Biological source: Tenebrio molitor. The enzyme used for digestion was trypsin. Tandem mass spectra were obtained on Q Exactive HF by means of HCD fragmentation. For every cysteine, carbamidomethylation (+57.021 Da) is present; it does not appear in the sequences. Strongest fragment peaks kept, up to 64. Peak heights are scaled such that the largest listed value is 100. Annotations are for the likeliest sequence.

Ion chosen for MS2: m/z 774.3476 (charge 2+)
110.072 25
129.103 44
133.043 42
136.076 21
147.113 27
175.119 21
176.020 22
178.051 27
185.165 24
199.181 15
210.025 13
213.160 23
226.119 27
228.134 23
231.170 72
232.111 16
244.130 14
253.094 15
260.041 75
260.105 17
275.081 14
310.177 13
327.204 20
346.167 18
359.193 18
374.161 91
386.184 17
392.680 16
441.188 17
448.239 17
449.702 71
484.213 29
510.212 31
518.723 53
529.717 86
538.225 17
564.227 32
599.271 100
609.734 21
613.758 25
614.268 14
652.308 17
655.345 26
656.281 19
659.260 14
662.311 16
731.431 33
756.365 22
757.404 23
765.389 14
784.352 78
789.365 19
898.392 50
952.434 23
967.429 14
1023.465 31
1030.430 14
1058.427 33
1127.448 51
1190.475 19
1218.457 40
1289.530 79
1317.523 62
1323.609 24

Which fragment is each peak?
231.170 is y2 | 374.161 is b3 | 599.271 is b5 | 784.352 is b7 | 392.680 is b7(2+) | 898.392 is b8 | 449.702 is b8(2+) | 1058.427 is b9 | 529.717 is b9(2+) | 1218.457 is b10 | 609.734 is b10(2+) | 1317.523 is b11 | 659.260 is b11(2+) | 213.160 is y2-H2O | 441.188 is b8-NH3(2+) | 346.167 is a3 | 1030.430 is a9 | 1289.530 is a11 | 133.043 is immonium C(cam)

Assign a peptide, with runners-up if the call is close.
RGCPQGQNCCVLV (0.99)

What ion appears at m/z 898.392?
mz=898.392; ion=b8; description=the first 8 residues (RGCPQGQN), charge 1+